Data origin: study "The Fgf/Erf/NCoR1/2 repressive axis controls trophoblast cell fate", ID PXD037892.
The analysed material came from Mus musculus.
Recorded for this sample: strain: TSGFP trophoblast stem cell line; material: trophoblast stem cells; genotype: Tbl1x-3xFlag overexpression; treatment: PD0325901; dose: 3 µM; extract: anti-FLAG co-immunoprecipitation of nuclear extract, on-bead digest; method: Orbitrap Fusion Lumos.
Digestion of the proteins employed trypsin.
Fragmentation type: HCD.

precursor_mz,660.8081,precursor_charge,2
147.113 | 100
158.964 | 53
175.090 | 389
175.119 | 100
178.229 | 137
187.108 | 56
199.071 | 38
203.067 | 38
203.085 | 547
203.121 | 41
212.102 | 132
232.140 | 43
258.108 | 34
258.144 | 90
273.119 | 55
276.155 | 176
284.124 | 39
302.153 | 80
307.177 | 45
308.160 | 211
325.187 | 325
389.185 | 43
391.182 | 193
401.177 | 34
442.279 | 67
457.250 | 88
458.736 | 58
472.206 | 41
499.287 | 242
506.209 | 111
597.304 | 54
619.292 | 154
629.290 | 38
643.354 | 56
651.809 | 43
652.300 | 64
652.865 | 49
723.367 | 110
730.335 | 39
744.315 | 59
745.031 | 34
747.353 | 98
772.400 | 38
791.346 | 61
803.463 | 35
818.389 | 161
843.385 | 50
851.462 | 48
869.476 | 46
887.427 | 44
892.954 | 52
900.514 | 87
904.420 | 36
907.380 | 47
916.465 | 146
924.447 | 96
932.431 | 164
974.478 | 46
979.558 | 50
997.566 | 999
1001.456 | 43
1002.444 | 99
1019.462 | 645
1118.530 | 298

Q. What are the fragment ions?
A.
147.113	y1
276.155	y2
391.182	y3
506.209	y4
619.292	y5
747.353	y6
818.389	y7
932.431	y8
1019.462	y9
1118.530	y10
203.085	b2
302.153	b3
389.185	b4
258.144	y2-H2O
1001.456	y9-H2O
1002.444	y9-NH3
175.090	a2
651.809	parent-H2O²⁺
652.300	parent-NH3²⁺
187.108	internal VS
273.119	internal SNA
401.177	internal SNAQ
472.206	internal QLDN[Deamidated]

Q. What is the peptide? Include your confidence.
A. AMVSNAQLDN[Deamidated]EK [0.99]

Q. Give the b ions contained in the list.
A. b2, b3 and b4.

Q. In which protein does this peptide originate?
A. Leucine-rich repeat flightless-interacting protein 1 (Lrrfip1, Q3UZ39), residues 118 to 129; it is shared, with other genes numbering 1.